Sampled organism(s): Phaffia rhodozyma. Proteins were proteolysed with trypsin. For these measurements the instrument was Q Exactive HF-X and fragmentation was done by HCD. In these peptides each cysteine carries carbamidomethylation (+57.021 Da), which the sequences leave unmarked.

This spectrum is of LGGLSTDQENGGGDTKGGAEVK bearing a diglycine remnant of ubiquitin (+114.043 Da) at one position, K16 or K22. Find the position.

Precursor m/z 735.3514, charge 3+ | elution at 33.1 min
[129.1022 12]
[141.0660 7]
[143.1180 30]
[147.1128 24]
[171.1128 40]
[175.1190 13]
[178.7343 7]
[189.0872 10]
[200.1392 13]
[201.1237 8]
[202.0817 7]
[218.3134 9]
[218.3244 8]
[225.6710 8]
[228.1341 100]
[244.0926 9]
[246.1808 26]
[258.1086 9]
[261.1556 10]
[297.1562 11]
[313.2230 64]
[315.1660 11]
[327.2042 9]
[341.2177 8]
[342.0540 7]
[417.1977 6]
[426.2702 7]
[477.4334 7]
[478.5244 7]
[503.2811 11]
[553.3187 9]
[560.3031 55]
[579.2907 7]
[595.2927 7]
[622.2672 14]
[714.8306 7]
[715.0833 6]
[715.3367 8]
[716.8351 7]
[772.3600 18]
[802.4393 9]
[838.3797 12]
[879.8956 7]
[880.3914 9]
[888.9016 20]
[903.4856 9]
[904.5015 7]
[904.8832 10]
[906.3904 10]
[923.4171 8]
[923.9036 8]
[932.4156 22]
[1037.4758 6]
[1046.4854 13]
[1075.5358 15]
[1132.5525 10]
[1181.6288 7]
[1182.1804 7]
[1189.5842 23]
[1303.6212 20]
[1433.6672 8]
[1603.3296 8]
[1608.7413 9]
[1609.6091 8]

y1 at 147.1128, y2 at 246.1808 and y5 at 503.2811 can be matched with the modification on K16, but not with it on K22. site: K16 | peptide: LGGLSTDQENGGGDTK(gg)GGAEVK.

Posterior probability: 0.99
Ions assigned: 147.1128 [y1], 246.1808 [y2], 503.2811 [y5], 560.3031 [y6], 802.4393 [y7], 903.4856 [y8], 1075.5358 [y10], 1132.5525 [y11], 1189.5842 [y12], 595.2927 [y12^2+], 1303.6212 [y13], 716.8351 [y14^2+], 838.3797 [y16^2+], 888.9016 [y17^2+], 932.4156 [y18^2+], 171.1128 [b2], 228.1341 [b3], 341.2177 [b4], 879.8956 [b18^2+], 129.1022 [y1-18], 880.3914 [y17-17^2+], 923.4171 [y18-18^2+], 923.9036 [y18-17^2+], 1037.4758 [y21-17^2+], 143.1180 [a2], 200.1392 [a3], 313.2230 [a4], 189.0872 [int(ST)], 201.1237 [int(LS)], 244.0926 [int(DQ)], 258.1086 [int(QE)], 315.1660 [int(GGLS)], 417.1977 [int(LSTD)]